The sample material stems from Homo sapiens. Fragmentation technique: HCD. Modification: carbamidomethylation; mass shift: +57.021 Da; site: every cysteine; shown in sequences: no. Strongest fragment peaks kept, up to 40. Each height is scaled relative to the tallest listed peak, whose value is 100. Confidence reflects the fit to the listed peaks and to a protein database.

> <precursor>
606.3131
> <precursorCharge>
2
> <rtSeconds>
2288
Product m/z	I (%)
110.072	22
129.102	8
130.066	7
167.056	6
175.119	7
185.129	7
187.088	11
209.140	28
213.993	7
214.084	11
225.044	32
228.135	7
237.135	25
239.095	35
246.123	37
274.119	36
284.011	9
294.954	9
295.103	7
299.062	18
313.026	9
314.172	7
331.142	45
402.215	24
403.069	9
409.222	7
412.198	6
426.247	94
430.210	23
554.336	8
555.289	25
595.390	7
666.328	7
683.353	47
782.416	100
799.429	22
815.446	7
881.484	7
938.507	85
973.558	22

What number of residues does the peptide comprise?
11 residues in total.

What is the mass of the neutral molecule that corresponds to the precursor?
1210.612 Da, calculated as (m/z − 1.00728) × 2.

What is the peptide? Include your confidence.
SWGVVQEPPGR
How sure: very strong
Could also be: none in contention

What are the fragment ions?
y1 (175.119) | y4 (426.247) | y5 (555.289) | y6 (683.353) | y7 (782.416) | y8 (881.484) | y9 (938.507) | b2 (274.119) | b3 (331.142) | b4 (430.210) | y4-NH3 (409.222) | y6-NH3 (666.328) | b4-H2O (412.198) | a2 (246.123) | a4 (402.215) | int(VQ) (228.135)

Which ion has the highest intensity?
m/z 782.416 is assigned as y7, that is, the last 7 residues (VQEPPGR), charge 1+.

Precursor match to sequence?
The computed m/z is 606.3120; the error is therefore +1.8 ppm.